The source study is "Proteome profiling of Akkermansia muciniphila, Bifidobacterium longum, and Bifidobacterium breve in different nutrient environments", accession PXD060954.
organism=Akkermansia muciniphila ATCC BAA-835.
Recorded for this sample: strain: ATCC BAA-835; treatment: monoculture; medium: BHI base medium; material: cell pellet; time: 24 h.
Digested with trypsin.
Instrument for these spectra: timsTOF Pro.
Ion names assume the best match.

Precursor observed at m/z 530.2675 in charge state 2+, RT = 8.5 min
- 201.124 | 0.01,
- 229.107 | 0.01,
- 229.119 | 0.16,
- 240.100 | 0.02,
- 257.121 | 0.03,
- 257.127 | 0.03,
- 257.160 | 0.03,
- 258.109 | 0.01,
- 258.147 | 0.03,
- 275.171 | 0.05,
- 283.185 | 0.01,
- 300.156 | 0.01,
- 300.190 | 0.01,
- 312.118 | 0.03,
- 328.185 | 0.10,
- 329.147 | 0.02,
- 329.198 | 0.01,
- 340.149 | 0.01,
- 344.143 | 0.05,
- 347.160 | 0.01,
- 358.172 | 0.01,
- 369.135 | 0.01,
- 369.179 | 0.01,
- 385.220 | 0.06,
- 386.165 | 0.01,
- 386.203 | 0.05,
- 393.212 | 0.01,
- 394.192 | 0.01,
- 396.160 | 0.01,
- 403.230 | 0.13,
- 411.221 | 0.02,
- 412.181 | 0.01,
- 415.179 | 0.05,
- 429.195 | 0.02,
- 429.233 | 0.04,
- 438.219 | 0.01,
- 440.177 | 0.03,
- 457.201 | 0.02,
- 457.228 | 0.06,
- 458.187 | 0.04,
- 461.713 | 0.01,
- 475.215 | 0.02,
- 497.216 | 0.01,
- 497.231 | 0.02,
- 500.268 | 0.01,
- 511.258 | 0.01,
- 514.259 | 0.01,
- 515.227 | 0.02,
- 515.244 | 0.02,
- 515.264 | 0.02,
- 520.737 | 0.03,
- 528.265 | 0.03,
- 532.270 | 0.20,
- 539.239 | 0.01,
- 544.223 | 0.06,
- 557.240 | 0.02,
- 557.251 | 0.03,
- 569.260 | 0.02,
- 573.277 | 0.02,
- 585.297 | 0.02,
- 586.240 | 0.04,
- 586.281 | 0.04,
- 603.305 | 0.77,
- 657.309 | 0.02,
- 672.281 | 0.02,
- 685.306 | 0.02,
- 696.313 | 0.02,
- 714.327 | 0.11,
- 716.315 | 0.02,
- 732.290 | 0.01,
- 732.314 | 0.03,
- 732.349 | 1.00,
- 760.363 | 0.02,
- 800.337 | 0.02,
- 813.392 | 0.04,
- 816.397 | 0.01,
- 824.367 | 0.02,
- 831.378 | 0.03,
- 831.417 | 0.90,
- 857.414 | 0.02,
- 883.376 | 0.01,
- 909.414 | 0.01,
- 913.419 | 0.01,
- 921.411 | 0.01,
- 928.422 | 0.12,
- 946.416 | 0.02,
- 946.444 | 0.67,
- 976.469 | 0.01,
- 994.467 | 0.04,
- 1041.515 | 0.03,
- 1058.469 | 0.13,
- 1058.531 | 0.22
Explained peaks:
  275.171 y2
  403.230 y3
  532.270 y4
  603.305 y5
  732.349 y6
  831.417 y7
  946.444 y8
  229.119 b2
  328.185 b3
  457.228 b4
  528.265 b5
  657.309 b6
  913.419 b8
  257.160 y2-H2O
  258.147 y2-NH3
  385.220 y3-H2O
  386.203 y3-NH3
  514.259 y4-H2O
  515.244 y4-NH3
  585.297 y5-H2O
  586.281 y5-NH3
  201.124 a2
  300.190 a3
  429.233 a4
  500.268 a5
  257.121 int QQ
  258.109 int EQ
  300.156 int VEA
  329.147 int AEQ
  344.143 int DVE
  386.165 int EQQ
  415.179 int DVEA
  429.195 int VEAE
  457.201 int AEQQ
  458.187 int EAEQ
Candidate: IDVEAEQQK - 99%
Chemical formula: C44H74N12O18
Calculated monoisotopic mass: 1058.5244 Da
Precursor error: -3.7 ppm
Intensity explained: 74%
Bond coverage: 8 of 8
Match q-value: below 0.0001
From protein: NAD(P)H dehydrogenase (Quinone) (Amuc_1809, B2UN16)
Species: Akkermansia muciniphila
Measured neutral mass: 1058.520 Da
Residues whose order the peaks leave open: none